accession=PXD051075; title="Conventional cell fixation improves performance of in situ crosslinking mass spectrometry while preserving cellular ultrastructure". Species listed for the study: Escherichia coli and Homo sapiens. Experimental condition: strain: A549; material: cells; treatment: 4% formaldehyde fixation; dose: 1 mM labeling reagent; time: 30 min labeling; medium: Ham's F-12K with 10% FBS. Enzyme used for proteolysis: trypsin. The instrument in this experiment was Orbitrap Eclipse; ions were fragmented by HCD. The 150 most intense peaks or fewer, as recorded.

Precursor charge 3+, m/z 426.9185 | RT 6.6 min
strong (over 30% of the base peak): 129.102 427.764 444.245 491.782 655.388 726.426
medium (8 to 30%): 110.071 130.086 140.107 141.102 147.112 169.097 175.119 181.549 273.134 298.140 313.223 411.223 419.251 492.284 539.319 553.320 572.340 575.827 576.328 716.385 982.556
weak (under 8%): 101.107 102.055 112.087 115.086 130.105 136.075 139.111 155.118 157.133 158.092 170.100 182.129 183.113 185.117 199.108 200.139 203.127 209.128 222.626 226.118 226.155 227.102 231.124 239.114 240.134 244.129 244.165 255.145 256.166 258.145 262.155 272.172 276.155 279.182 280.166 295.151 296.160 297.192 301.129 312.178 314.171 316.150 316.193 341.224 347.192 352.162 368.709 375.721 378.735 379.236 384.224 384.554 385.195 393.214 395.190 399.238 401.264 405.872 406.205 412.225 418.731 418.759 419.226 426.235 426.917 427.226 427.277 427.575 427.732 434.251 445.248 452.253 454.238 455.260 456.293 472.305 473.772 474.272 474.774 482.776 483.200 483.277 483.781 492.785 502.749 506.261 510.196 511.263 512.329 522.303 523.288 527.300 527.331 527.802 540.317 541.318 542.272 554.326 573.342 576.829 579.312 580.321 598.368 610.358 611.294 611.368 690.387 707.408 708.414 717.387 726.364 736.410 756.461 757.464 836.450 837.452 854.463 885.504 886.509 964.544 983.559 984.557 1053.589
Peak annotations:
  147.112 y1 +K
  276.155 y2 +E
  347.192 y3 +A
  444.245 y4 +P
  222.626 y4^2+
  572.340 y5 +K
  756.461 y6 +K(+56.03)
  378.735 y6^2+
  885.504 y7 +E
  982.556 y8 +P
  491.782 y8^2+
  1053.589 y9 +A
  527.300 y9^2+
  575.827 y10^2+ +P
  226.155 b2 +KP
  297.192 b3 +A
  523.288 b5 +PE
  707.408 b6 +K(+56.03)
  129.102 y1-H2O
  130.086 y1-NH3
  258.145 y2-H2O
  426.235 y4-H2O
  434.251 y7-H2O^2+
  964.544 y8-H2O
  482.776 y8-H2O^2+
  209.128 b2-NH3
  279.182 b3-H2O
  280.166 b3-NH3
  506.261 b5-NH3
  690.387 b6-NH3
  101.107 a1
  426.917 prec^3+
  298.140 int. APE
  393.214 int. PEK(+56.03)-H2O
  395.190 int. PAPE
  411.223 int. PEK(+56.03)
  539.319 int. PEK(+56.03)K
  579.312 int. PAPEK(+56.03)
  102.055 Imm-E
  130.105 y1-H2O isotope
  379.236 y6^2+ isotope
  412.225 int. PEK(+56.03) isotope
  445.248 y4 isotope
  483.277 y8-H2O^2+ isotope
  483.781 y8-H2O^2+ 2nd isotope
  492.284 y8^2+ isotope
  492.785 y8^2+ 2nd isotope
  527.802 y9^2+ isotope
  573.342 y5 isotope
  576.328 y10^2+ isotope
  576.829 y10^2+ 2nd isotope
  708.414 b6 isotope
  757.464 y6 isotope
  886.509 y7 isotope
  983.559 y8 isotope
  984.557 y8 2nd isotope
Peptide call: KPAPEK(+56.03)KPAEK, 90%
Modifications: propionylation on K6; Elemental formula: C58H99N15O17; Share of listed intensity explained: 44%; Cleavages seen: 10 of 10; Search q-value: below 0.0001; From protein: Large ribosomal subunit protein uL4 (RPL4, P36578); Measured neutral mass: 1277.734 Da; Order taken from the database: none